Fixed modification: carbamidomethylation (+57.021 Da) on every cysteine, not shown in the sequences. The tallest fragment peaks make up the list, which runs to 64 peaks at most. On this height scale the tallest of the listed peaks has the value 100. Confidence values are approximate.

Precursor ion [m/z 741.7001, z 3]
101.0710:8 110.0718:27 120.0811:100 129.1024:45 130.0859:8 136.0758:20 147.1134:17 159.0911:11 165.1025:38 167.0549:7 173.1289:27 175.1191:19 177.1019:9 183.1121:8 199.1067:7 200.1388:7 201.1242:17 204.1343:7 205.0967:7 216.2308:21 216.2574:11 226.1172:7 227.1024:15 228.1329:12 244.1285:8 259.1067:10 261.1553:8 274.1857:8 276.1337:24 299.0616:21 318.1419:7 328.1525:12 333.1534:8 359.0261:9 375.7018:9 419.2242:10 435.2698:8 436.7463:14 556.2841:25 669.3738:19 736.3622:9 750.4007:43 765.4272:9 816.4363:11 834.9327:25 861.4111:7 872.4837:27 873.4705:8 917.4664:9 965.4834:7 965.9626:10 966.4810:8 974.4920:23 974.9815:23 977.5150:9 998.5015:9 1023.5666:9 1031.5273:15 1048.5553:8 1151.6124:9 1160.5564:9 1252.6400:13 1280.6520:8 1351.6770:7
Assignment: FQGWDKTSLENTFIHNTGK
Reliability: almost certain
PTMs: none
Molecular formula: C100H147N27O31
Calculated monoisotopic mass: 2222.0756 Da
Precursor mass error: +1.3 ppm
Backbone bonds with an ion: 11 of 18
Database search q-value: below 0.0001
Species: Homo sapiens
Residues whose order the peaks leave open: F1-Q2, W4-L9, N16-T17
Annotated peaks: [(147.1134, "y(1)+"), (204.1343, "y(2)+"), (419.2242, "y(4)+"), (556.2841, "y(5)+"), (669.3738, "y(6)+"), (816.4363, "y(7)+"), (917.4664, "y(8)+"), (1031.5273, "y(9)+"), (1160.5564, "y(10)+"), (974.4920, "y(17)++"), (276.1337, "b(2)+"), (333.1534, "b(3)+"), (129.1024, "y(1)-H2O+"), (130.0859, "y(1)-NH3+"), (965.4834, "y(17)-H2O++"), (965.9626, "y(17)-NH3++"), (259.1067, "b(2)-NH3+"), (101.0710, "imm(Q)"), (110.0718, "imm(H)"), (120.0811, "imm(F)"), (159.0911, "imm(W)")]

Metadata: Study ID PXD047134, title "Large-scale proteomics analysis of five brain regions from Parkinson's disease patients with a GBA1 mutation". Organism of origin: Homo sapiens. Sample details: material: brain tissue; clinical group: idiopathic Parkinson's disease. enzyme=trypsin. The peptide ions were fragmented by HCD; the mass spectrometer was Q Exactive HF.